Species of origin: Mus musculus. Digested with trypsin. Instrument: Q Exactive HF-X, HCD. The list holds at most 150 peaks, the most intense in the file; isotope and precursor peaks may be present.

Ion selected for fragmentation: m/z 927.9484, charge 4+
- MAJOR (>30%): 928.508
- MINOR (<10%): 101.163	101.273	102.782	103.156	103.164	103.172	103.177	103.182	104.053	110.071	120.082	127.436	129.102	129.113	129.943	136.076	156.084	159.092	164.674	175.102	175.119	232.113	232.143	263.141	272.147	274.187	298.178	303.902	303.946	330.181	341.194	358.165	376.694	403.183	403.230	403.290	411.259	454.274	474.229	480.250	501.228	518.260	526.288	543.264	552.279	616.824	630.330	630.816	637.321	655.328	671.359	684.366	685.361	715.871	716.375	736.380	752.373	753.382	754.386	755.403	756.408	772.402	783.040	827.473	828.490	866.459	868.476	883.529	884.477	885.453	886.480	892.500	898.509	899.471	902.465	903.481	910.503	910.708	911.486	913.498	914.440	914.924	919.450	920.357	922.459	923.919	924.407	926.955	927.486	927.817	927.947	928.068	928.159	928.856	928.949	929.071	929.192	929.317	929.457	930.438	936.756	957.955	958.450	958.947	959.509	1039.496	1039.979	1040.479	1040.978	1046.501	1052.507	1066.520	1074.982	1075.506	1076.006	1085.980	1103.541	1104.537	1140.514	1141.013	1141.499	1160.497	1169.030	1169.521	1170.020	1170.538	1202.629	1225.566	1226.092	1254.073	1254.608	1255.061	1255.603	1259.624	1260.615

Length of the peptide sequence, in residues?
A total of 33 residues.

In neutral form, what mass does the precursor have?
The m/z less the proton mass (1.00728), all multiplied by 4, is 3707.764 Da.

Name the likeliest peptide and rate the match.
RMWPLAFGSGVGLGMAYSNC[Carbamidomethyl]QHDFQAPYLLHGK, probability 99%

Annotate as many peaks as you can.
  341.194 y3
  454.274 y4
  827.473 y7
  898.509 y8
  914.440 y15++
  957.955 y16++
  1039.496 y17++
  1074.982 y18++
  1140.514 y19++
  1169.030 y20++
  1225.566 y21++
  1254.073 y22++
  474.229 b3
  684.366 b5
  755.403 b6
  902.465 b7
  959.509 b8
  480.250 b8++
  1103.541 b10
  552.279 b10++
  1202.629 b11
  1259.624 b12
  630.330 b12++
  129.102 y1-H2O
  1160.497 y20-NH3++
  884.477 b7-H2O
  885.453 b7-NH3
  543.264 b10-H2O++
  129.113 a1
  927.947 prec++++
  104.053 imm. M
  110.071 imm. H
  120.082 imm. F
  136.076 imm. Y
  159.092 imm. W
  756.408 b6 isotope
  958.450 y16++ isotope
  958.947 y16++ 2nd isotope
  1104.537 b10 isotope
  1141.013 y19++ isotope